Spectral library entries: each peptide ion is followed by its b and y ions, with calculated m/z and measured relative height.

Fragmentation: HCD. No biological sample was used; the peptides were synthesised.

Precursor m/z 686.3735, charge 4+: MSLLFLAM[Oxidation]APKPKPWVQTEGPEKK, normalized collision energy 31
147.11 18 y(1)
219.08 44 b(2)
275.21 13 y(2)
332.16 38 b(3)
445.25 6 b(4)
458.74 2 y(8)++
501.30 2 y(4)
558.32 9 y(5)
592.32 4 b(5)
649.84 20 y(11)++
656.35 8 y(17)+++
680.03 25 y(18)+++
687.37 100 y(6)
717.73 28 y(19)+++
766.75 76 y(20)+++
788.41 11 y(7)
804.44 42 y(21)+++
842.14 16 y(22)+++
871.15 13 y(23)+++
874.99 20 y(15)++
910.51 11 y(16)++
916.47 10 y(8)
984.02 9 y(17)++
1015.54 6 y(9)
1019.54 21 y(18)++
1076.09 8 y(19)++
1149.62 6 y(20)++
1298.67 5 y(11)
1298.69 5 b(23)++

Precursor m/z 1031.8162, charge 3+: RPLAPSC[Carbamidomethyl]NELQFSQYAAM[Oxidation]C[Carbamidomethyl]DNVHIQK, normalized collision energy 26
275.17 41 y(2)
525.31 58 y(4)
569.79 44 b(10)++
633.82 75 b(11)++
651.80 53 y(11)++
707.35 40 b(12)++
750.87 39 b(13)++
814.90 35 b(14)++
853.45 57 y(7)
1013.48 35 y(8)
1025.48 44 b(9)
1138.57 83 b(10)
1160.52 43 y(9)
1231.56 100 y(10)
1266.63 60 b(11)
1302.59 75 y(11)
1353.60 76 b(23)++
1410.14 60 b(24)++
1413.69 37 b(12)

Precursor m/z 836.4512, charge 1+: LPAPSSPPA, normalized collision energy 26
187.11 5 y(2)
211.14 4 b(2)
282.18 6 b(3)
284.16 100 y(3)
371.19 11 y(4)
379.23 5 b(4)
458.22 1 y(5)
466.27 9 b(5)
553.30 57 b(6)
555.28 75 y(6)
626.31 10 y(7)
650.35 7 b(7)
723.37 12 y(8)
747.40 2 b(8)

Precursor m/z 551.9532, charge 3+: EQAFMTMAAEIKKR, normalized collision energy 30
175.12 15 y(1)
258.11 13 b(2)
272.70 2 y(4)++
303.21 6 y(2)
329.15 4 b(3)
337.22 1 y(5)++
372.74 6 y(6)++
408.26 14 y(7)++
431.31 8 y(3)
473.78 25 y(8)++
524.30 84 y(9)++
544.39 8 y(4)
589.82 100 y(10)++
663.36 51 y(11)++
673.44 11 y(5)
698.88 67 y(12)++
744.47 21 y(6)
762.90 1 y(13)++
815.51 27 y(7)
946.55 14 y(8)
1047.60 12 y(9)
1178.64 4 y(10)

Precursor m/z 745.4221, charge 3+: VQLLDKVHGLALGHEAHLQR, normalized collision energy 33
175.12 20 y(1)
228.13 100 b(2)
303.18 6 y(2)
341.22 35 b(3)
416.26 9 y(3)
445.73 21 y(7)++
454.30 3 b(4)
474.24 10 y(8)++
530.79 8 y(9)++
553.32 17 y(4)
566.30 3 y(10)++
587.85 6 b(11)++
622.85 3 y(11)++
624.36 34 y(5)
651.36 18 y(12)++
719.89 52 y(13)++
753.40 28 y(6)
769.42 25 y(14)++
796.49 6 b(7)
833.47 25 y(15)++
890.46 13 y(7)
890.98 42 y(16)++
1004.07 58 y(18)++
1060.56 24 y(9)
1131.60 22 y(10)
1244.69 6 y(11)
1301.71 22 y(12)
1438.77 11 y(13)

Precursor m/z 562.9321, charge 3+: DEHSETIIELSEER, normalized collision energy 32
175.12 73 y(1)
245.08 8 b(2)
260.62 4 y(4)++
304.16 28 y(2)
382.14 9 b(3)
433.20 20 y(3)
469.17 8 b(4)
520.24 88 y(4)
598.21 12 b(5)
633.32 100 y(5)
699.26 45 b(6)
762.36 92 y(6)
812.34 33 b(7)
875.45 25 y(7)
925.43 15 b(8)
1054.47 9 b(9)

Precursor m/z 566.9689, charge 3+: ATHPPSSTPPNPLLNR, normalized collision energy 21
173.09 1 b(2)
175.12 1 y(1)
289.16 1 y(2)
306.70 13 y(5)++
310.15 2 b(3)
363.72 1 y(6)++
390.19 3 b(8)++
402.25 3 y(3)
407.20 1 b(4)
412.24 2 y(7)++
438.71 8 b(9)++
460.77 100 y(8)++
487.24 3 b(10)++
511.29 2 y(9)++
515.33 2 y(4)
544.26 9 b(11)++
591.29 1 b(6)
592.79 1 b(12)++
612.38 25 y(5)
649.33 1 b(13)++
678.32 2 b(7)
695.38 2 y(13)++
705.87 1 b(14)++
726.43 4 y(6)
779.37 27 b(8)
823.48 17 y(7)
920.53 4 y(8)
1087.52 4 b(11)

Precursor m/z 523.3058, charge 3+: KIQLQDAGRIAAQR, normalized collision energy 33
175.12 20 y(1)
242.19 9 b(2)
279.67 1 y(5)++
303.18 2 y(2)
306.20 1 b(5)++
357.72 1 y(6)++
370.24 4 b(3)
374.21 3 y(3)
386.23 3 y(7)++
421.75 81 y(8)++
445.25 6 y(4)
479.26 9 y(9)++
483.33 1 b(4)
505.79 2 b(9)++
543.29 21 y(10)++
558.34 5 y(5)
562.33 1 b(10)++
597.85 1 b(11)++
599.84 41 y(11)++
611.39 1 b(5)
663.87 100 y(12)++
697.40 1 b(13)++
720.41 62 y(13)++
726.41 7 b(6)
842.50 1 y(8)

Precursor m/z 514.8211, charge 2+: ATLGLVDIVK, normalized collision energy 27
147.11 15 y(1)
173.09 27 b(2)
246.18 8 y(2)
286.18 5 b(3)
287.18 1 y(5)++
343.20 6 b(4)
343.73 3 y(6)++
359.27 6 y(3)
428.78 33 y(8)++
456.28 4 b(5)
474.29 14 y(4)
479.30 4 y(9)++
573.36 34 y(5)
686.44 22 y(6)
743.47 100 y(7)
856.55 59 y(8)

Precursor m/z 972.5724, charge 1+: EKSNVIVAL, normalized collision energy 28
258.14 10 b(2)
459.22 8 b(4)
558.29 45 b(5)
671.37 78 b(6)
770.44 100 b(7)
841.48 71 b(8)

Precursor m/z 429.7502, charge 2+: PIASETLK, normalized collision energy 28
147.11 13 y(1)
211.14 23 b(2)
260.20 4 y(2)
282.18 5 b(3)
361.24 4 y(3)
490.29 2 y(4)
498.26 3 b(5)
577.32 11 y(5)
599.30 18 b(6)
648.36 100 y(6)
712.39 4 b(7)
761.44 33 y(7)

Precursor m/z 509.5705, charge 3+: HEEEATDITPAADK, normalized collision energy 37
147.11 28 y(1)
251.14 25 y(5)++
262.14 25 y(2)
267.11 45 b(2)
301.66 4 y(6)++
333.18 33 y(3)
396.15 17 b(3)
404.21 27 y(4)
501.27 100 y(5)
525.19 42 b(4)
596.23 33 b(5)
602.31 36 y(6)
633.29 3 b(12)++
697.28 7 b(6)
715.40 7 y(7)
812.31 71 b(7)
830.43 7 y(8)
925.39 6 b(8)

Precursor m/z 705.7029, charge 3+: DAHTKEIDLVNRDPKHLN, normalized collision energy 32
133.06 28 y(1)
246.14 15 y(2)
324.13 45 b(3)
383.20 40 y(3)
425.18 22 b(4)
603.34 16 y(10)++
608.35 51 y(5)
682.32 10 b(6)
696.87 28 b(12)++
754.38 100 b(13)++
781.92 8 y(13)++
845.97 10 y(14)++
866.95 39 b(15)++
896.49 19 y(15)++
910.43 20 b(8)
935.48 8 b(16)++

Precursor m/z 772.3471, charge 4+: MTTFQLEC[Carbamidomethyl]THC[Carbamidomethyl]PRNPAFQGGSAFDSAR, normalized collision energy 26
175.12 9 y(1)
233.10 41 b(2)
298.15 6 y(5)++
333.19 32 y(3)
333.66 3 y(6)++
334.14 5 b(3)
377.18 10 y(7)++
434.20 5 y(9)++
448.22 29 y(4)
498.23 10 y(10)++
571.76 6 y(11)++
595.28 66 y(5)
609.27 6 b(5)
625.27 4 b(10)++
625.28 4 b(15)+++
648.96 12 b(16)+++
666.32 30 y(6)
697.98 5 b(17)+++
722.35 8 b(6)
740.66 6 b(18)+++
753.35 21 y(7)
789.01 12 y(21)+++
810.37 28 y(8)
826.71 28 y(22)+++
839.41 18 y(16)++
867.40 100 y(9)
869.39 37 y(23)+++
888.88 7 b(14)++
918.42 36 y(24)+++
918.73 60 b(24)+++
919.42 34 y(17)++
952.10 75 y(25)+++
972.93 38 b(16)++
985.78 35 y(26)+++
987.95 11 y(18)++
995.45 20 y(10)
1046.46 31 b(17)++
1110.49 15 b(18)++
1118.49 6 y(20)++
1239.56 7 y(22)++